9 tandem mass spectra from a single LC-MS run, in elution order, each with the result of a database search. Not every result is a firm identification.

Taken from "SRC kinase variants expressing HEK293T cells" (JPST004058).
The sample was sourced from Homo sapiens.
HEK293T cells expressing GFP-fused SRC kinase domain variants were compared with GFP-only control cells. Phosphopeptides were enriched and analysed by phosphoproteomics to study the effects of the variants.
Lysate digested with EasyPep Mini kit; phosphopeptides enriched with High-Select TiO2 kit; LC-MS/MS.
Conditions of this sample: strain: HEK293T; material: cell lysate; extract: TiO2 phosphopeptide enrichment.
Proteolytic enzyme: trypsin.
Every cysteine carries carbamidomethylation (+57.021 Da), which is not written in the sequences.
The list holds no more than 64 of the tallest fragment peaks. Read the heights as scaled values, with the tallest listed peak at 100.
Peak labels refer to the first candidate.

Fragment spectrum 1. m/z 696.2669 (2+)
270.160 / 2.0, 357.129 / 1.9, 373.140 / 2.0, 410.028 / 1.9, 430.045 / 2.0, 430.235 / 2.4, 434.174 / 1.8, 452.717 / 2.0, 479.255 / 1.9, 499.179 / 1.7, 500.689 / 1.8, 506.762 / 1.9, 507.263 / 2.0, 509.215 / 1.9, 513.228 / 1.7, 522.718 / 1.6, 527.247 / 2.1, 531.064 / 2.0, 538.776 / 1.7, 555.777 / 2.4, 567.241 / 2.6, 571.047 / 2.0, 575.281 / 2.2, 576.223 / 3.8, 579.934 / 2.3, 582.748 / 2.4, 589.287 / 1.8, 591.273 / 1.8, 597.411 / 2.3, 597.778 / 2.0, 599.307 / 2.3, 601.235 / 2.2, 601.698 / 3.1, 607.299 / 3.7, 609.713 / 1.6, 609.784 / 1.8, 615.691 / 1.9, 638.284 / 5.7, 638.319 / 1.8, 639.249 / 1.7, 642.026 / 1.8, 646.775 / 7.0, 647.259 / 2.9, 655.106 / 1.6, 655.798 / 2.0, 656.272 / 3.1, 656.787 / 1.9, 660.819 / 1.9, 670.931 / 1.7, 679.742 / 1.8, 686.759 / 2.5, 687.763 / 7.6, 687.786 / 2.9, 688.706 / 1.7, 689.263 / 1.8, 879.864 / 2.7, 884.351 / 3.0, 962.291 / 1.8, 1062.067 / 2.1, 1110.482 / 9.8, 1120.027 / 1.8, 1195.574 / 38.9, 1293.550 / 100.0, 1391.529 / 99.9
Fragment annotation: y4 at 430.235 | y10 2+ at 639.249 | p-NH3 2+ at 687.763 | b8 at 962.291 | y9 at 1110.482 | p at 1391.529
Best match: GGS(+79.97)GY(+79.97)HSRSPAR
ID confidence: 0.45
Next best: GGS(+79.97)GYHS(+79.97)RSPAR - 0.35; other - 0.20
The site of the modification is ambiguous.
Species: Homo sapiens

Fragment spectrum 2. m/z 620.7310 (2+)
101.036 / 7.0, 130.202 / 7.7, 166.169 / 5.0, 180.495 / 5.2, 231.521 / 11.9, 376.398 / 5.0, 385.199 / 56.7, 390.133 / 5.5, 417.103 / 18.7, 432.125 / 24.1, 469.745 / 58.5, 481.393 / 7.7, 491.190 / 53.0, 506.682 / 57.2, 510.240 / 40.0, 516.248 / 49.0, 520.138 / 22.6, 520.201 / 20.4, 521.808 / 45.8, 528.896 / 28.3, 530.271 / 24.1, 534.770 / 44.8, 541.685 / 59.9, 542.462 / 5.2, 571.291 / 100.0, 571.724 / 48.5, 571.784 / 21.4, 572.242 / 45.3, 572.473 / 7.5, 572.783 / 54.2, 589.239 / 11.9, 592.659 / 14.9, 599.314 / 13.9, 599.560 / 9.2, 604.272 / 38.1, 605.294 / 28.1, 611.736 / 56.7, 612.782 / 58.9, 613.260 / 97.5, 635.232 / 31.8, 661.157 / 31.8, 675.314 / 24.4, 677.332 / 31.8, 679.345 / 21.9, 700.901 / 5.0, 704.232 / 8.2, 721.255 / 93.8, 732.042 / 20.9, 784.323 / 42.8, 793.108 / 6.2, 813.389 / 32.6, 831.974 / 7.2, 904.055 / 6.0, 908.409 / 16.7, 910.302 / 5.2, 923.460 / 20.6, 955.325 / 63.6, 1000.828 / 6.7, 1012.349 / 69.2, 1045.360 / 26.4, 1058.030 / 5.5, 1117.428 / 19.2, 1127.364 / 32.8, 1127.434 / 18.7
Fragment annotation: y8 2+ at 506.682 | b5 at 520.201 | b6-H2O at 589.239 | p-H2O 2+ at 611.736 | y5-NH3 at 704.232 | y5 at 721.255 | y7 at 955.325 | y8 at 1012.349 | y9 at 1127.364
Best match: LDGSM(+15.99)SY(+79.97)SER
ID confidence: 0.90
Next best: n/a
PTMs: oxidation on M5 and phosphorylation on Y7 | Backbone bonds with an ion: 4 of 9 | Species: Homo sapiens

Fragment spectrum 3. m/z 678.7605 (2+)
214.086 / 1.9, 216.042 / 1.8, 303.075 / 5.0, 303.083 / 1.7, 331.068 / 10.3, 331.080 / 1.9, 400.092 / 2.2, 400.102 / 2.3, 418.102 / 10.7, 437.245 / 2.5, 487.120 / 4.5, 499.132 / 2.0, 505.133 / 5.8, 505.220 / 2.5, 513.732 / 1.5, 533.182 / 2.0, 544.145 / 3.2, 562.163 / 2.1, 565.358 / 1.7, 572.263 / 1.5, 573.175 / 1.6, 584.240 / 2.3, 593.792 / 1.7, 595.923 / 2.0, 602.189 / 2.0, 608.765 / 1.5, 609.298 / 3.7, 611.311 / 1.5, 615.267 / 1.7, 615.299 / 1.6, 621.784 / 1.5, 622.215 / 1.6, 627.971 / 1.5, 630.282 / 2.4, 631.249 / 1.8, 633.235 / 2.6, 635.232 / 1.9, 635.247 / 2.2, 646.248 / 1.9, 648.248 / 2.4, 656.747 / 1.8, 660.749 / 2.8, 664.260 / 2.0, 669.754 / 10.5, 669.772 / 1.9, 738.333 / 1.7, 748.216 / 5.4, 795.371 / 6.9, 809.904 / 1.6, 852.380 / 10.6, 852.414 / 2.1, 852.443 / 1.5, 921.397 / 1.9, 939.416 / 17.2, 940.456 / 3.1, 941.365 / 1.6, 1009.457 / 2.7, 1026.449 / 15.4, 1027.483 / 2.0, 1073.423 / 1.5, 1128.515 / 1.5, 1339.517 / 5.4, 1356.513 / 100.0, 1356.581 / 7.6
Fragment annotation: imm Y(ph) at 216.042 | a2 at 303.075 | b2 at 331.068 | b3-H2O at 400.092 | b3 at 418.102 | y3 at 437.245 | b4-H2O at 487.120 | b4 at 505.133 | y10-NH3 2+ at 505.220 | y10 2+ at 513.732 | b5-H2O at 544.145 | b5 at 562.163 | y5 at 609.298 | y11 2+ at 635.247 | p-H2O 2+ at 669.754 | y6 at 738.333 | b7 at 748.216 | y7 at 795.371 | y8 at 852.380 | y9-H2O at 921.397 | y9 at 939.416 | y10 at 1026.449 | p at 1356.513
Best match: SY(+79.97)SSGGEDGYVR
ID confidence: 0.99
Next best: n/a
PTMs: phosphorylation on Y2 | Backbone bonds with an ion: 8 of 11 | Species: Homo sapiens

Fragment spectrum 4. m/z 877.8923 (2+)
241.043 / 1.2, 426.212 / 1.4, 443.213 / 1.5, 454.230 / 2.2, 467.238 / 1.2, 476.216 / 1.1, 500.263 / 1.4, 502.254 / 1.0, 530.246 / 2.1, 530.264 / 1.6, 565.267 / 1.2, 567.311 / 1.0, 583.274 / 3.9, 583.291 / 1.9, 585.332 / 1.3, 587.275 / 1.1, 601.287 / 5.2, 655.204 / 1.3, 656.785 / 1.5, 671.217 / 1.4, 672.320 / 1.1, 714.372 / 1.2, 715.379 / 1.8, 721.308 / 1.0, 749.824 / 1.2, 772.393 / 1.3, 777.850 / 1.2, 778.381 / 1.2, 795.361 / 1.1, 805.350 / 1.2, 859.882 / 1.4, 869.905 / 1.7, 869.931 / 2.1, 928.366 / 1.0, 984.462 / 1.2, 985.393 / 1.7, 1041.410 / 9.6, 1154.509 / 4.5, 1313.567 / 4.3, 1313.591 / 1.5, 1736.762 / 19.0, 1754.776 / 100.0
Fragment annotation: b4 at 443.213 | a5 at 502.254 | b5 at 530.246 | b6-H2O at 583.274 | b6 at 601.287 | y12 2+ at 656.785 | y13-H3PO4 2+ at 672.320 | b7 at 714.372 | y13 2+ at 721.308 | y14 2+ at 777.850 | y9 at 1041.410 | y10 at 1154.509 | p at 1754.776
Best match: EAIESAIGGNAYQHS(+79.97)K
ID confidence: 0.70
Next best: EAIESAIGGNAY(+79.97)QHSK - 0.20
The site of the modification is ambiguous.
Species: Homo sapiens

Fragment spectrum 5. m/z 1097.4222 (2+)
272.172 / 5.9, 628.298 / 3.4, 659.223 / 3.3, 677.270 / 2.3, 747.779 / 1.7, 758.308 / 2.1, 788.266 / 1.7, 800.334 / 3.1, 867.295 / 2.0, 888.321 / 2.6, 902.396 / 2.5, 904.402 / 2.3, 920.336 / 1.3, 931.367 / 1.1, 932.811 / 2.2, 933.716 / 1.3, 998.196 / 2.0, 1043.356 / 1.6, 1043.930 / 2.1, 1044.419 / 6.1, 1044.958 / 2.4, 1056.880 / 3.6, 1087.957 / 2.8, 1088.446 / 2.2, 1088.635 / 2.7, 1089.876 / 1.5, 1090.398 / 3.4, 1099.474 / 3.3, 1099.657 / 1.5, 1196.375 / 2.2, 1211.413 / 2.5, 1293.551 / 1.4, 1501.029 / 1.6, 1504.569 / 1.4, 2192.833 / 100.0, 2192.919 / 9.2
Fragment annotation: y2 at 272.172 | b8-H2O at 659.223 | b9-NH3 at 788.266 | y6 at 800.334 | b10 at 920.336 | y7 at 931.367
Best match: GGADSSDSQDSQQMDAY(+79.97)VPR
ID confidence: 0.60
Next best: other - 0.40

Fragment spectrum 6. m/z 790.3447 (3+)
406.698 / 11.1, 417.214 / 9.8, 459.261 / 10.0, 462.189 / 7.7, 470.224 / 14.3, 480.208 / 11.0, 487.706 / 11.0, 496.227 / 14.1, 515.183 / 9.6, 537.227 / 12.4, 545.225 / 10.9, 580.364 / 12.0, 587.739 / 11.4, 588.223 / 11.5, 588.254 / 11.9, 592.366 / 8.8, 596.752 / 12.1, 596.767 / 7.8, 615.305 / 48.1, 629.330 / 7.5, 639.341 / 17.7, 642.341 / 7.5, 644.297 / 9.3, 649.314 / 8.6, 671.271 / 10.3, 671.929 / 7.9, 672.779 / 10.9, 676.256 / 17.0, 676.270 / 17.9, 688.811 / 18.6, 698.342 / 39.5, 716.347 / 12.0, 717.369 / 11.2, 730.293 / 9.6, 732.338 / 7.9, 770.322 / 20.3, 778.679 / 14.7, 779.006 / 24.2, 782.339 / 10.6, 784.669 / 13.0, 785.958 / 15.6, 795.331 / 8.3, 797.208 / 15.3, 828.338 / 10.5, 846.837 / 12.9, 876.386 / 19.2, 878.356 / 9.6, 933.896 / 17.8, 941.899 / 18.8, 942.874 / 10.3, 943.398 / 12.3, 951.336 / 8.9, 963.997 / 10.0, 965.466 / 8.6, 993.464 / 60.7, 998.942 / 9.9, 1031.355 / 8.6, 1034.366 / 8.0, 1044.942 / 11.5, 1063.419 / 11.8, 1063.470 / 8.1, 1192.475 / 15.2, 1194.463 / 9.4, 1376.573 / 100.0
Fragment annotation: b5-NH3 at 470.224 | y10-H2O 2+ at 587.739 | internal-PSSDNS at 588.223 | y10 2+ at 596.752 | b6 at 615.305 | y5 at 676.270 | b7-H2O at 698.342 | y13 2+ at 770.322 | p-NH3 3+ at 784.669 | y7 at 876.386 | y16 2+ at 941.899 | a9 at 965.466 | b9 at 993.464 | y10 at 1192.475 | y12 at 1376.573
Best match: SSAQLQTNYPSSDNSLY(+79.97)TNAK
ID confidence: 0.85
Next best: other - 0.15
PTMs: phosphorylation on Y17 | Backbone bonds with an ion: 7 of 20 | Species: Homo sapiens

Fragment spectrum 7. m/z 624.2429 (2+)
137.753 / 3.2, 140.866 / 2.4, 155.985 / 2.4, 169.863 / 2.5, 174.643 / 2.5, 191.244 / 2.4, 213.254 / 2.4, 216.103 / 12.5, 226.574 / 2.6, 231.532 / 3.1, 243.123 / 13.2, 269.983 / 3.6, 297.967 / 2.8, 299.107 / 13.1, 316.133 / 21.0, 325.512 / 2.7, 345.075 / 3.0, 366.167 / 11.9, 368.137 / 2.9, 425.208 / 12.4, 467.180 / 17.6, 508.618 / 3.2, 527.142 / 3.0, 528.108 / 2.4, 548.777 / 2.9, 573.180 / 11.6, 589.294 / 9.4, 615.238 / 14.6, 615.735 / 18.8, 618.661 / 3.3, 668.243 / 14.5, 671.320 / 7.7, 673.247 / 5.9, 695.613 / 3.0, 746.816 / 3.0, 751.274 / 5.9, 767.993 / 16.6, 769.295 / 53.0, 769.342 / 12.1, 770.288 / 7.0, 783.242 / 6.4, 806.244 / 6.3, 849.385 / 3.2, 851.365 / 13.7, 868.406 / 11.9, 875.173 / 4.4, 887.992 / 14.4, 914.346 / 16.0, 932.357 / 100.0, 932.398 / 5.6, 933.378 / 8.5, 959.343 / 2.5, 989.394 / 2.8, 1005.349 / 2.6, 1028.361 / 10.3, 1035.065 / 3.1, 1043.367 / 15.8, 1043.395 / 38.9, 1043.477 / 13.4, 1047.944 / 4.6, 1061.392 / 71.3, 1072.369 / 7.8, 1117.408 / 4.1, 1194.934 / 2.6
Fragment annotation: b2 at 316.133 | y3 at 425.208 | p-H2O 2+ at 615.238 | p-NH3 2+ at 615.735 | y4 at 668.243 | y5-H2O at 751.274 | y5 at 769.295 | y6-H2O at 914.346 | y6 at 932.357 | y7-H2O at 1043.395 | y7 at 1061.392
Best match: WEYTY(+79.97)YSR
ID confidence: 0.95
Next best: n/a
PTMs: phosphorylation on Y5 | Backbone bonds with an ion: 5 of 7 | Species: Homo sapiens

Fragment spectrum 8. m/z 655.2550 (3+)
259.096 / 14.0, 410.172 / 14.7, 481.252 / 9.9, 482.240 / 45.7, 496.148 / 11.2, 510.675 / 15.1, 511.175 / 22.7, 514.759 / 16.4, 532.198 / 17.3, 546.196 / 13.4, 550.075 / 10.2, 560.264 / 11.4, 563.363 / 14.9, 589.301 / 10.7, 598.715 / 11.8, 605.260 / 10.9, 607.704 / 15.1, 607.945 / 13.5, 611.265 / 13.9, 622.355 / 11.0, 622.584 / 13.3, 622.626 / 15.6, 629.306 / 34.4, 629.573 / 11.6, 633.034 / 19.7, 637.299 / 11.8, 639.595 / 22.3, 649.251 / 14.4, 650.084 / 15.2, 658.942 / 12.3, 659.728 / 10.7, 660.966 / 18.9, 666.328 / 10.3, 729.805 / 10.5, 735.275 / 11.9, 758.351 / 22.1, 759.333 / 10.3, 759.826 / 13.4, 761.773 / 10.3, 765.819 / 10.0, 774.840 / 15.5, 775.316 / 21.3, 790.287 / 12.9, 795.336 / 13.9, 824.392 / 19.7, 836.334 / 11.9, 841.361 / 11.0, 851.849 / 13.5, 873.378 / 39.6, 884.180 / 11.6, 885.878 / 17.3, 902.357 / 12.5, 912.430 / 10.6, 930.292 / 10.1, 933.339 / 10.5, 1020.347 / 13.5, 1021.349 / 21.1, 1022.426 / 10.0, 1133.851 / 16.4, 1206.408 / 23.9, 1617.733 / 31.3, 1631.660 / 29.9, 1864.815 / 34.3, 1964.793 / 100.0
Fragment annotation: y4 at 482.240 | b8 2+ at 510.675 | b9 2+ at 546.196 | p-H3PO4 3+ at 622.584 | y5 at 629.306 | p-H2O 3+ at 649.251 | b11-NH3 2+ at 659.728 | y6 at 758.351 | b13-NH3 2+ at 761.773 | y13-H2O 2+ at 765.819 | y13 2+ at 774.840 | b6 at 790.287 | y15-H2O 2+ at 851.849 | y7 at 873.378 | b8 at 1020.347 | b10 at 1206.408
Best match: Y(+79.97)GDFRADDADEFGYSR
ID confidence: 0.90
Next best: n/a
PTMs: phosphorylation on Y1 | Backbone bonds with an ion: 7 of 15 | Species: Homo sapiens

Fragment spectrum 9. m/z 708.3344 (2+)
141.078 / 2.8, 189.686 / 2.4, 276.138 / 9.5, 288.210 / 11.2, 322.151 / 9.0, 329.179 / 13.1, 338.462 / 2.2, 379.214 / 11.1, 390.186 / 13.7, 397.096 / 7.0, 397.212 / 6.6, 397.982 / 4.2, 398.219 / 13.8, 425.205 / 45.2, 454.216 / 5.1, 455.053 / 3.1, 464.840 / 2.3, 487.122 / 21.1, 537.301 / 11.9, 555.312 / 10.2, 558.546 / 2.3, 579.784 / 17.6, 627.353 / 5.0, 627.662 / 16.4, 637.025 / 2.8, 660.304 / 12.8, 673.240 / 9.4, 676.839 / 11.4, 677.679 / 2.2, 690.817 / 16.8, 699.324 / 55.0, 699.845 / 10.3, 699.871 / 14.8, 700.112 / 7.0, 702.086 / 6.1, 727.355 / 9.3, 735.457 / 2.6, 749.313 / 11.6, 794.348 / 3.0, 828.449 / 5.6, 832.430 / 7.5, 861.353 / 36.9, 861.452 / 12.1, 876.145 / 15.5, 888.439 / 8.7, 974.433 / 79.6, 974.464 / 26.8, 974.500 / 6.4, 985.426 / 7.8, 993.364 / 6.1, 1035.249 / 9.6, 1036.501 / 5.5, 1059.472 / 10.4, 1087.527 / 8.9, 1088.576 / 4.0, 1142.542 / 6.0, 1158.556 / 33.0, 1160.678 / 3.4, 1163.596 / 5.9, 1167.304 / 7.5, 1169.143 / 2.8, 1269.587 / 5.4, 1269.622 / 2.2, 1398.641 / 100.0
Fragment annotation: b4-NH3 at 425.205 | internal-NY(+79.97)E at 487.122 | b5-H2O at 537.301 | b5 at 555.312 | y9 2+ at 579.784 | p-H2O 2+ at 699.324 | y6 at 861.353 | y7 at 974.433 | y8 at 1087.527 | y9 at 1158.556 | y10-H2O at 1269.587
Best match: QEAILNY(+79.97)ESLR
ID confidence: 0.90
Next best: n/a
PTMs: phosphorylation on Y7 | Backbone bonds with an ion: 4 of 10 | Species: Homo sapiens